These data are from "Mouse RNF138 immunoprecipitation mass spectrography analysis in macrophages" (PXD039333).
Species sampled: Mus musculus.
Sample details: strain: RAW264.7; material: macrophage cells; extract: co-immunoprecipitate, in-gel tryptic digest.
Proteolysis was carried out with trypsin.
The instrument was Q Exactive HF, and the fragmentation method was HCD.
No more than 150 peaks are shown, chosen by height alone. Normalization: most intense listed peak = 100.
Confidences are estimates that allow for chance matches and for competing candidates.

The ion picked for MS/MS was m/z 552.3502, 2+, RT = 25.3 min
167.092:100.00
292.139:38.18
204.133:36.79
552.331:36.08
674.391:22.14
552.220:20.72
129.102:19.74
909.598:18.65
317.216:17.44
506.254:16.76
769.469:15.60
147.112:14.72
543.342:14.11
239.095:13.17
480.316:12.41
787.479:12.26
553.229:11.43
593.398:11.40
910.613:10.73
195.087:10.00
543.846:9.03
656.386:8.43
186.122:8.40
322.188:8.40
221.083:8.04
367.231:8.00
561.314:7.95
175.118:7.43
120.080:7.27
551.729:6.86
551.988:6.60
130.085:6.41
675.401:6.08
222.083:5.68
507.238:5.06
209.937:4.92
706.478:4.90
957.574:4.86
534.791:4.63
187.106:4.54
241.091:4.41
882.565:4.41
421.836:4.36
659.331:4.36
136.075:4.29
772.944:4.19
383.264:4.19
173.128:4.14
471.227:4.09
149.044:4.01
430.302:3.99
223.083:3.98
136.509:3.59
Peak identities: y1 147.112; y2 204.133; y3 317.216; y4 430.302; y9 909.598; b2 292.139; b5 561.314; b6 674.391; b7 787.479; b9 957.574; y1-H2O 129.102; y1-NH3 130.085; y2-H2O 186.122; y2-NH3 187.106; b6-H2O 656.386; b7-H2O 769.469; b8-H2O 882.565; a1 167.092; precursor-H2O^2 543.342; PGLV internal 367.231; GLVL internal 383.264; PGLVL internal 480.316; PGLVLI internal 593.398; precursor-H2O^2 M+1 543.846; b6 M+1 675.401
Putative IDs:
  H[Carbamidomethyl]PGLVLILGK - 80%
  [Carbamidomethyl]-HPGLVLILGK - 5%
Positional isomers that this scan does not fully resolve.
Species: Mus musculus
Precursor neutral mass: 1102.686 Da